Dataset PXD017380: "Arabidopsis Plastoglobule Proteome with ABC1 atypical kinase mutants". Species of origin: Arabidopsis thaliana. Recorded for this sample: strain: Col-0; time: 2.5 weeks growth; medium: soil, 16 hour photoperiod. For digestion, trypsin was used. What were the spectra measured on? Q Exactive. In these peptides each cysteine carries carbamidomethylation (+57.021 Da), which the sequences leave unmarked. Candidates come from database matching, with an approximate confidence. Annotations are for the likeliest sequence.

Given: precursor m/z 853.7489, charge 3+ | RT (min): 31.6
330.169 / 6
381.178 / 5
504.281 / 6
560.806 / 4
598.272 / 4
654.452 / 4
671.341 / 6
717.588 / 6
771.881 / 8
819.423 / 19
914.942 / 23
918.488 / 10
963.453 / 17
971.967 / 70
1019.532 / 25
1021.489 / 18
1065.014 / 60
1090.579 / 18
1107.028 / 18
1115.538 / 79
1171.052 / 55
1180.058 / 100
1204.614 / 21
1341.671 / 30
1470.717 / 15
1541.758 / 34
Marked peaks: y22^2 = 1180.058, y21^2 = 1115.538, y18^2 = 971.967, y20^2 = 1065.014, y22-18^2 = 1171.052, y14 = 1541.758, y12 = 1341.671, y9 = 1019.532, y17^2 = 914.942, y11 = 1204.614, y7 = 819.423, y10 = 1090.579, y21-17^2 = 1107.028, y19^2 = 1021.489, y18-17^2 = 963.453, y13 = 1470.717, y8 = 918.488, y12^2 = 671.341, b3 = 330.169, y4 = 504.281
Top hit: TVETSVNGTEAEHNATVSVEEISR
ID confidence: 0.99
Molecular formula: C104H171N31O44 | Precursor mass error: +6.0 ppm | Bond coverage: 15 of 23 | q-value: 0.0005 | Stretches of unproven order: T1-V2, G8-E10, S18-E20, E21-R24